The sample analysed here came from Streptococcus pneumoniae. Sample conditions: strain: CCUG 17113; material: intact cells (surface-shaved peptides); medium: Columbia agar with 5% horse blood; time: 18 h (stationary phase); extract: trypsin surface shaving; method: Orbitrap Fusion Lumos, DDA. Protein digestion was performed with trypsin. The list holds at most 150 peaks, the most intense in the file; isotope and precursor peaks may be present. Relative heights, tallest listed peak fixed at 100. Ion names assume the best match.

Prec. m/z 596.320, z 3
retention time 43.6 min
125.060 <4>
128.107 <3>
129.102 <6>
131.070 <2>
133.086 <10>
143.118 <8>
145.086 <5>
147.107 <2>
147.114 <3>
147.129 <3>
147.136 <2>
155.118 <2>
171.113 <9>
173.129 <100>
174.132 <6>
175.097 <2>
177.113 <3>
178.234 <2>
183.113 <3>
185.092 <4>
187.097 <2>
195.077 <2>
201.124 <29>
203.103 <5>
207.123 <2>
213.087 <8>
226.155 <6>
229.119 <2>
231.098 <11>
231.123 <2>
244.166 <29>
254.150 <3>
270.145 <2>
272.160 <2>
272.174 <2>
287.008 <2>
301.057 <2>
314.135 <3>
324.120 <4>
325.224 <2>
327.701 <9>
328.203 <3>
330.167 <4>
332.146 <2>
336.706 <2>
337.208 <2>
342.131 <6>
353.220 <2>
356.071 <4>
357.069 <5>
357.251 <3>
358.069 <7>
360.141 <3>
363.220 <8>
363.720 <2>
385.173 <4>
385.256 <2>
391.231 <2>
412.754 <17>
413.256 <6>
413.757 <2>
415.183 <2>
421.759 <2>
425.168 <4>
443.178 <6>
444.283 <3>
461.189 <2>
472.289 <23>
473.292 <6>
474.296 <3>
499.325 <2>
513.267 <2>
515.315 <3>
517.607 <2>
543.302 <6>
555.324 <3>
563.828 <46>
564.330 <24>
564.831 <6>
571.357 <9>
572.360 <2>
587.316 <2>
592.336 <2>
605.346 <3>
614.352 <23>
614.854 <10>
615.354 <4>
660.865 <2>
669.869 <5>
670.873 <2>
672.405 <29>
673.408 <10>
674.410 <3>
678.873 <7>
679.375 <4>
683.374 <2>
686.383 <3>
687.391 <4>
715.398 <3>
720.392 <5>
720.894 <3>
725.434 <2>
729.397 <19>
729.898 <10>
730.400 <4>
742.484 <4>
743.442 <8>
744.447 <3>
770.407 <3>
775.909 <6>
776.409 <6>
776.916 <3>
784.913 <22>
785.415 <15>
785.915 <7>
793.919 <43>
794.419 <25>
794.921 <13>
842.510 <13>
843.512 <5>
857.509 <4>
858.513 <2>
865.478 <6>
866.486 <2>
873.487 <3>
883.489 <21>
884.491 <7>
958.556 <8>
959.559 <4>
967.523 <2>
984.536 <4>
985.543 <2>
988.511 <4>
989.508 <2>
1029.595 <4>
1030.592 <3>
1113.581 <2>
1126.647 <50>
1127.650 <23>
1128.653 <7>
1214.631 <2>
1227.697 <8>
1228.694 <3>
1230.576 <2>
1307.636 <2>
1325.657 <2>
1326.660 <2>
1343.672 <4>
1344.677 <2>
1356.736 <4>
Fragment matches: y1 (147.114); y2 (244.166); y3 (357.251); y4 (444.283); y5 (515.315); y7 (742.484); y8 (857.509); y9 (958.556); y10 (1029.595); y11 (1126.647); y11^2 (563.828); y12 (1227.697); y12^2 (614.352); y13 (1356.736); y13^2 (678.873); y14^2 (729.397); y15^2 (793.919); b2 (201.124); b3 (330.167); b13 (1343.672); y1-H2O (129.102); y2-H2O (226.155); y12-H2O^2 (605.346); y13-H2O^2 (669.869); y14-H2O^2 (720.392); y15-H2O^2 (784.913); b2-H2O (183.113); b13-H2O (1325.657); a2 (173.129); internal VA-CO (143.118); internal VA (171.113); internal ET-CO (203.103); internal ET-H2O (213.087); internal VE (229.119); internal ET (231.098); internal ASL-H2O (254.150); internal TPA (270.145); internal ASL (272.160); internal TET-H2O (314.135); internal TET (332.146); internal ETE-H2O (342.131); internal ETE (360.141); internal PATD (385.173); internal ETET (461.189); internal PATDK (513.267); a2 13C (174.132); y11^2 13C (564.330); y11^2 13C2 (564.831); y12^2 13C (614.854); y12^2 13C2 (615.354); y13^2 13C (679.375); y14-H2O^2 13C (720.894); y14^2 13C (729.898); y14^2 13C2 (730.400); y15-H2O^2 13C (785.415); y15-H2O^2 13C2 (785.915); y15^2 13C (794.419); y15^2 13C2 (794.921); y8 13C (858.513); y9 13C (959.559); y10 13C (1030.592); y11 13C (1127.650); y11 13C2 (1128.653); y12 13C (1228.694); b13-H2O 13C (1326.660); b13 13C (1344.677)
Sequence: TVETETPATDKVASLPK (99%)
Mods: none
Monoisotopic mass: 1785.9360 Da
Share of listed intensity explained: 65%
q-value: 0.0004
Protein: Beta-N-acetylhexosaminidase (strH, P49610)
Protein positions: 77-93
Precursor neutral mass: 1785.938 Da